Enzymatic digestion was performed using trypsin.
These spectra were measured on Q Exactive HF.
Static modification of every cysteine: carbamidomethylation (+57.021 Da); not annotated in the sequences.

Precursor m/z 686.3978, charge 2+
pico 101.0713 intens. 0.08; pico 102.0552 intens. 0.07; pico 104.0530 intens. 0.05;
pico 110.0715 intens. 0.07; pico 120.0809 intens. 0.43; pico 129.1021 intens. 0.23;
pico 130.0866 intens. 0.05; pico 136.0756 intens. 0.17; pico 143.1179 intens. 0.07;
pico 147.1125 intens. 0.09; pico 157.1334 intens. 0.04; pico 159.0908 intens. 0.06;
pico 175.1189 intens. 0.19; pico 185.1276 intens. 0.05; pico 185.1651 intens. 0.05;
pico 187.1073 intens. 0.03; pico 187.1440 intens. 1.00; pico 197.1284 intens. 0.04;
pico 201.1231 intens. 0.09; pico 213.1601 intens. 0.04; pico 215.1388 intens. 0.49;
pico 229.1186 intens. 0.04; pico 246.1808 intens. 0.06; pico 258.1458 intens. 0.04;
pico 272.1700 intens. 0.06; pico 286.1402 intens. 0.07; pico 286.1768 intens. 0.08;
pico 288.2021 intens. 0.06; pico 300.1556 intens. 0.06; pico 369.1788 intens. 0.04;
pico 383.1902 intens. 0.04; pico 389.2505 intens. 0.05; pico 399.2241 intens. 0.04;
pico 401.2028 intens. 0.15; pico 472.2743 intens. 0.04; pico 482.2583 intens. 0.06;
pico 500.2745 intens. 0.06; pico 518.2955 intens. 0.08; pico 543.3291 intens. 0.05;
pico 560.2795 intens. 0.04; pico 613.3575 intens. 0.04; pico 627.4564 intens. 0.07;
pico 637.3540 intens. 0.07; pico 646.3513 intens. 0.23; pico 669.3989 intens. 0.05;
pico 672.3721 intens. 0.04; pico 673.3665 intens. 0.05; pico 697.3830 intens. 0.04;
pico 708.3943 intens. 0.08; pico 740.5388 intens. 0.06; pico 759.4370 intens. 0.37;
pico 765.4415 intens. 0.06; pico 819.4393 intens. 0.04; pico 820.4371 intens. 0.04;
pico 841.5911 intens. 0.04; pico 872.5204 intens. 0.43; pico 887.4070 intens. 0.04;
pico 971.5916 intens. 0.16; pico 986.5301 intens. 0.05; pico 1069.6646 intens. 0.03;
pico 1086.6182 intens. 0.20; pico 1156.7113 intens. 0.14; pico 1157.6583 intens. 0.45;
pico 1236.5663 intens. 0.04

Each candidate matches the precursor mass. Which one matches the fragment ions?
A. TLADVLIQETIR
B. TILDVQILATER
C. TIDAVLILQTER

Answer: A

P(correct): 99%
Matched peaks: 175.12 y1 | 288.20 y2 | 389.25 y3 | 518.30 y4 | 646.35 y5 | 759.44 y6 | 872.52 y7 | 971.59 y8 | 1086.62 y9 | 1157.66 y10 | 215.14 b2 | 286.18 b3 | 401.20 b4 | 500.27 b5 | 613.36 b6 | 197.13 b2-H2O | 383.19 b4-H2O | 482.26 b5-H2O | 187.14 a2 | 472.27 a5 | 157.13 int LA-CO | 185.13 int LA | 185.17 int VL-CO | 213.16 int VL | 286.14 int ADV | 300.16 int LAD | 399.22 int LADV | 101.07 immonium Q | 102.06 immonium E